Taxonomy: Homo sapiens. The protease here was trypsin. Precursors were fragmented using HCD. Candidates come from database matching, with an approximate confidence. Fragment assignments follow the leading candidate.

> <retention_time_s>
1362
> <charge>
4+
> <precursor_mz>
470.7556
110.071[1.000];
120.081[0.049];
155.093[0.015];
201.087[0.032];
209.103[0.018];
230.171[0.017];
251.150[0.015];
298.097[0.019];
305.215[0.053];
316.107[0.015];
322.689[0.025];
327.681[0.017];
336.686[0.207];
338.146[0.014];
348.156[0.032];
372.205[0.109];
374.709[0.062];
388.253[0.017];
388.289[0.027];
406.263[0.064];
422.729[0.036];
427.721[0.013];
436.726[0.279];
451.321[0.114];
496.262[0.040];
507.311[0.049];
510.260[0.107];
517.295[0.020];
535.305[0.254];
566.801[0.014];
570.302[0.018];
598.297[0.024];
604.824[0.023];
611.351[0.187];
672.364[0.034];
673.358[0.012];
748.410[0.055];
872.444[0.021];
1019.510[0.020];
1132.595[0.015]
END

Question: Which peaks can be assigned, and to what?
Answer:
- y1 +K[TMTpro], 451.321
- y2 +C[Carbamidomethyl], 611.351
- y3 +H, 748.410
- y3++, 374.709
- y7++, 604.824
- y8++ +H, 673.358
- b1 +[TMTpro]-T, 406.263
- b2 +E, 535.305
- b3 +H, 672.364
- b3++, 336.686
- b4++ +A, 372.205
- b5 +E, 872.444
- b5++, 436.726
- b6 +F, 1019.510
- b6++, 510.260
- b7 +L, 1132.595
- b7++, 566.801
- b2-H2O, 517.295
- b3-H2O++, 327.681
- b5-H2O++, 427.721
- a2, 507.311
- internal AE, 201.087
- internal HA, 209.103
- internal LH, 251.150
- internal HC[Carbamidomethyl], 298.097
- internal EHA, 338.146
- internal AEF, 348.156
- imm(H), 110.071
- imm(F), 120.081
- tag ion, 305.215

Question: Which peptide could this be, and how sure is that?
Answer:
* [TMTpro]-TEHAEFLHC[Carbamidomethyl]K[TMTpro] [secure]